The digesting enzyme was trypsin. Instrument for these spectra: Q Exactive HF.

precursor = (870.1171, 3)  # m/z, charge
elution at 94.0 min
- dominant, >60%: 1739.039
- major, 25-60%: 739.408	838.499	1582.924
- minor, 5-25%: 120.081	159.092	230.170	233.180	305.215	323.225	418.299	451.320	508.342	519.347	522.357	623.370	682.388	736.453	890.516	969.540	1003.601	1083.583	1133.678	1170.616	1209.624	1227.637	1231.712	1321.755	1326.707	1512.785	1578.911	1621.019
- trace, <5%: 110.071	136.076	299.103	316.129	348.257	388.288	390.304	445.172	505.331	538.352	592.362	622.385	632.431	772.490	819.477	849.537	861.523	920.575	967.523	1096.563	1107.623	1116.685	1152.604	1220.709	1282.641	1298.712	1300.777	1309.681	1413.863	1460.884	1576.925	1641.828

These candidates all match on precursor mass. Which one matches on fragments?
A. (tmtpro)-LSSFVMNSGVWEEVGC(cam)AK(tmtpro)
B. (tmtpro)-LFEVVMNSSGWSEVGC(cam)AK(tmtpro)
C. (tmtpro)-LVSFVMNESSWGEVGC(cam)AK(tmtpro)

Candidate A: (tmtpro)-LSSFVMNSGVWEEVGC(cam)AK(tmtpro).

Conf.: 0.99
Peak labels: 120.081 (immonium F); 159.092 (immonium W); 305.215 (tag ion); 390.304 (a1); 418.299 (b1); 445.172 (int(WEE)); 451.320 (y1); 505.331 (b2); 522.357 (y2); 592.362 (b3); 682.388 (y3); 739.408 (y4); 838.499 (b5); 967.523 (y6); 969.540 (b6); 1083.583 (b7); 1096.563 (y7); 1152.604 (b8-H2O); 1170.616 (b8); 1209.624 (b9-H2O); 1227.637 (b9); 1282.641 (y8); 1298.712 (a10); 1309.681 (b10-NH3); 1326.707 (b10); 1512.785 (b11); 1641.828 (b12)